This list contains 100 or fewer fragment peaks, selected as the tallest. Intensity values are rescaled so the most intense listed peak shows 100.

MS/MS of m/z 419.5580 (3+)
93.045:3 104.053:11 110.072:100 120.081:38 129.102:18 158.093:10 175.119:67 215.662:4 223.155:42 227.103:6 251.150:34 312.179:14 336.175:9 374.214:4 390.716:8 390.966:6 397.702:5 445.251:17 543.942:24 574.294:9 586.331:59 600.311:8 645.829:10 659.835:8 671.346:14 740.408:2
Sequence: EKQLSPEAQAR - 0.98
Modifications: none
Calculated mass: 1255.6521 Da
Precursor error: +0.1 ppm
Cleavages seen: 5 of 10
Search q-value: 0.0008
Species: Mus musculus
Neutral mass: 1255.652 Da
Residues the ladder does not order: E1-S5, Q9-A10
Explained peaks:
  158.093 y1-NH3
  175.119 y1
  336.175 y6++
  374.214 y3
  397.702 b7-H2O++
  445.251 y4
  574.294 y5
  671.346 y6

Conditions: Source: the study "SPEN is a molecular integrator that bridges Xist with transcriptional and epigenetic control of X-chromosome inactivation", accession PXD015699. The sample material stems from Mus musculus. The sample: material: nuclear extract; extract: GFP-trap immunoprecipitate. The digestion used trypsin. Fragmentation: HCD; instrument: Q Exactive HF-X.